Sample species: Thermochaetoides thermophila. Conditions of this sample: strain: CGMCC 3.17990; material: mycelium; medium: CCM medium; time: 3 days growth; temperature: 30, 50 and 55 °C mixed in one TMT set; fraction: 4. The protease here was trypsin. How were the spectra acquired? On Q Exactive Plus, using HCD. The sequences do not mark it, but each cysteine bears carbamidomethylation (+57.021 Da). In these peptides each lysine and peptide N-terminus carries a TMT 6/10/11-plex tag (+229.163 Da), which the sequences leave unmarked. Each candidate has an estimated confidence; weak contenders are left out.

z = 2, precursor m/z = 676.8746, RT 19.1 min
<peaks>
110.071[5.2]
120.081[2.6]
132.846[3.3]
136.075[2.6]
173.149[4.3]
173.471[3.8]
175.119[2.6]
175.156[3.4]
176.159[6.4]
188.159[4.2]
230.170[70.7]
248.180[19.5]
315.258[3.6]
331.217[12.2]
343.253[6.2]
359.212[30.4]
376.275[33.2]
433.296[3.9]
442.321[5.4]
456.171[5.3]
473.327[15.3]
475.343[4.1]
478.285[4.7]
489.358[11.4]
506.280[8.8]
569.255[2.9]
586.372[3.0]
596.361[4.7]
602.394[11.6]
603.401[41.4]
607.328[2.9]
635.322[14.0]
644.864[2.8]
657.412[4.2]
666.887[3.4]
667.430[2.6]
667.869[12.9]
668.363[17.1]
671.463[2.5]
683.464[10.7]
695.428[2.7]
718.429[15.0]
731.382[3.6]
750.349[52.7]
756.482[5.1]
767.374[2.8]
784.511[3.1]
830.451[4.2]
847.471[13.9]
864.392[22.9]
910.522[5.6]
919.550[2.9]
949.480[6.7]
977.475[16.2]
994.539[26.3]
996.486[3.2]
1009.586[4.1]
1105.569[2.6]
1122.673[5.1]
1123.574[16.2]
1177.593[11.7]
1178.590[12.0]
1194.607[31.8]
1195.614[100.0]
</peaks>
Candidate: EFEDNLK
Match confidence: 99%
Close rivals: n/a
Modified residues: only the fixed ones
Precursor mass error: -3.2 ppm
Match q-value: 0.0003
Protein match: Dienelactone hydrolase domain-containing protein (CTHT_0013300, G0S1E4)
Position in protein: 288-294
Protein's organism: Chaetomium thermophilum
Order not fixed by the main ion series: none
Fragment matches:
| m/z | ion |
|---|---|
| 120.081 | F immonium |
| 230.170 | intact tag |
| 331.217 | a1 |
| 359.212 | b1 |
| 376.275 | y1 |
| 478.285 | a2 |
| 489.358 | y2 |
| 506.280 | b2 |
| 586.372 | y3-NH3 |
| 603.401 | y3 |
| 607.328 | a3 |
| 635.322 | b3 |
| 667.869 | precursor-H2O²⁺ |
| 668.363 | precursor-NH3²⁺ |
| 718.429 | y4 |
| 750.349 | b4 |
| 830.451 | y5-NH3 |
| 847.471 | y5 |
| 864.392 | b5 |
| 949.480 | a6 |
| 977.475 | b6 |
| 994.539 | y6 |